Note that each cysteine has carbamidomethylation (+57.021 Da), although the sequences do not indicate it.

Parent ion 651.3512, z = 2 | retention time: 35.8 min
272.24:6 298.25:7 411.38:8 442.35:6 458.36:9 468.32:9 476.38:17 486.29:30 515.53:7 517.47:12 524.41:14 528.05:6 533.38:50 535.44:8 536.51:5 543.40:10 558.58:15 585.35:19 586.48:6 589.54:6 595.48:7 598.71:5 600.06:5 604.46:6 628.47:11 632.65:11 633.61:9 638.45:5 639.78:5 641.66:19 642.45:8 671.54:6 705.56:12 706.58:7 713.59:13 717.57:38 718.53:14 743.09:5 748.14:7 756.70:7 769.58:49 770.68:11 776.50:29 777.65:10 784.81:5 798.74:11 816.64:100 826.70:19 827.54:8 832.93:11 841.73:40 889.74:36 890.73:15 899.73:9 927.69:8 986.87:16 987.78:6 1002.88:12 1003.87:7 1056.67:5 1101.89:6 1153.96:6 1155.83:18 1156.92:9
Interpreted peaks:
y4: 476.38
y5: 533.38
y7: 717.57
y8: 816.64
y10: 986.87
y11++: 558.58
b5: 486.29
b6: 585.35
b8: 769.58
b9: 826.70
b10: 927.69
b11: 1056.67
b12: 1155.83
y5-H2O: 515.53
b3-H2O: 298.25
b5-H2O: 468.32
b7-H2O: 638.45
a5 or y4-H2O: 458.36
y6-H2O or a7: 628.47
b6 isotope: 586.48
y7 isotope: 718.53
b8 isotope: 770.68
b9 isotope: 827.54
y10 isotope: 987.78
b12 isotope: 1156.92
Likeliest peptide: DAEGIVAIGTEVK (confident, 99%)
Chemical formula: C56H96N14O21
Theoretical neutral mass: 1300.6874 Da
Precursor mass error: +0.3 ppm
Intensity explained: 54%
Bond coverage: 9 of 12
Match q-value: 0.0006
Protein: DNA-directed RNA polymerase subunit beta (rpoB, Q6MRX6)
Neutral mass: 1300.688 Da
Peptide ends: one end was not made by the enzyme

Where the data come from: Organisms in this study: Mycoplasmoides genitalium G37 and Mycoplasma mycoides subsp. capri str. GM12. Digestion of the proteins employed trypsin. Spectrometer: LTQ Orbitrap Velos Pro. Fragments were measured at unit resolution, so match them within 0.5 m/z.